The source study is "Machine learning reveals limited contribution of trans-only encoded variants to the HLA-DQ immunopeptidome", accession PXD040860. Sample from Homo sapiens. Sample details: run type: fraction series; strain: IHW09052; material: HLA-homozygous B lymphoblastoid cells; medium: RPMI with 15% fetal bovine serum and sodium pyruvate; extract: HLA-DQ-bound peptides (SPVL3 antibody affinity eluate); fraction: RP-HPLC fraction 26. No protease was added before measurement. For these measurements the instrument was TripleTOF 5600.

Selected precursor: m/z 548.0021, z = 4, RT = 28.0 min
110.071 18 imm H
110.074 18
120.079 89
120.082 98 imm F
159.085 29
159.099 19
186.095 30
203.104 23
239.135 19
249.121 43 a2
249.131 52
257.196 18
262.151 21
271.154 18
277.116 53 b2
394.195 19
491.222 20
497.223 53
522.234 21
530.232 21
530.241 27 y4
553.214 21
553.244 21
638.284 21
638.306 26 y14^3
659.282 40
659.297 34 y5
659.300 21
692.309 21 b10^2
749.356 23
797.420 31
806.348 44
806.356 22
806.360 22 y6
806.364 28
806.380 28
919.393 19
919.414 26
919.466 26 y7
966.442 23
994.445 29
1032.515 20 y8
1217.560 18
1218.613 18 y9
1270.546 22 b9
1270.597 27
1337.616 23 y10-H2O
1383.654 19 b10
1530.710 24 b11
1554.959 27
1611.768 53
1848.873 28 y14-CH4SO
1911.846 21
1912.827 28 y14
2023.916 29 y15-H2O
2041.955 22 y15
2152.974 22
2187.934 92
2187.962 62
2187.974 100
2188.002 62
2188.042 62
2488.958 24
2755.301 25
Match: FESWM[Oxidation]HHWLLFEMSRH (confidence 0.90)
Calculated mass: 2187.9771 Da; Precursor error: +1.0 ppm; Share of listed intensity explained: 29%; Cleavages seen: 8 of 15; From protein: HLA class II histocompatibility antigen gamma chain (CD74, P04233); Protein positions: 181-196; Species: Homo sapiens; Neutral mass: 2187.979 Da